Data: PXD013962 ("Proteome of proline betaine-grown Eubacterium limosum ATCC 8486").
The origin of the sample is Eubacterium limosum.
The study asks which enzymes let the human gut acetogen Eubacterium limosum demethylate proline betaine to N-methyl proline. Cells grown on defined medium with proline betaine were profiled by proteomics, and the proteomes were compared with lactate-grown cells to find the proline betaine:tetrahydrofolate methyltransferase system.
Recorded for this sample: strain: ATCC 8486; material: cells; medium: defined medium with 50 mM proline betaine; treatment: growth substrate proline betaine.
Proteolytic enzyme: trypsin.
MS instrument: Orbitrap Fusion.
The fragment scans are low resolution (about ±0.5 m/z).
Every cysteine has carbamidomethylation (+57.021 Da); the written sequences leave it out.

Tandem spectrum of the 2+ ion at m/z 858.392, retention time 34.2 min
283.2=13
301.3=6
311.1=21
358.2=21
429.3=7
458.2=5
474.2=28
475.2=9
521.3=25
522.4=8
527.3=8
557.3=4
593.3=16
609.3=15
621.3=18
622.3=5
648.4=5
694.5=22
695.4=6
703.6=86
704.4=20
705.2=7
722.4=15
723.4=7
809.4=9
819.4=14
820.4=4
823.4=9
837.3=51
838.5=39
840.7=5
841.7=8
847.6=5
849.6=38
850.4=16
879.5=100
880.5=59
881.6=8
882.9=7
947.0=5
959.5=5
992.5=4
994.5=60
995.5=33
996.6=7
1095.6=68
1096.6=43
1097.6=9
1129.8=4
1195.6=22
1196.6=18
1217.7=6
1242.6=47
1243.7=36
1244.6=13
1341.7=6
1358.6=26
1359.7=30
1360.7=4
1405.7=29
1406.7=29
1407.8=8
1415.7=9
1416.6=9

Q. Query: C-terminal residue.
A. K, that is, lysine.

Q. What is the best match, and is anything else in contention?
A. YFYFTDPNFYGPGK
Assignment confidence: very strong, 99%

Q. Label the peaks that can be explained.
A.
879.5: y8
703.6: y12²⁺
1095.6: y10
994.5: y9
880.5: y8 13C
837.3: b6
1242.6: y11
1096.6: y10 13C
849.6: p-H2O²⁺
1243.7: y11 13C
995.5: y9 13C
1405.7: y12
1406.7: y12 13C
474.2: b3
1358.6: b10
521.3: y5
694.5: y12-H2O²⁺ or a5
1195.6: b9
358.2: y4
311.1: b2
621.3: b4
1196.6: b9 13C
593.3: a4
722.4: b5
819.4: b6-H2O
283.2: a2 or y3-H2O
809.4: a6
475.2: b3 13C
1416.6: b11 13C
1415.7: b11
522.4: y5 13C
723.4: b5 13C
301.3: y3
1341.7: b10-NH3
622.3: b4 13C

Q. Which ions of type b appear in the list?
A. b2, b3, b4, b5, b6, b9, b10 and b11.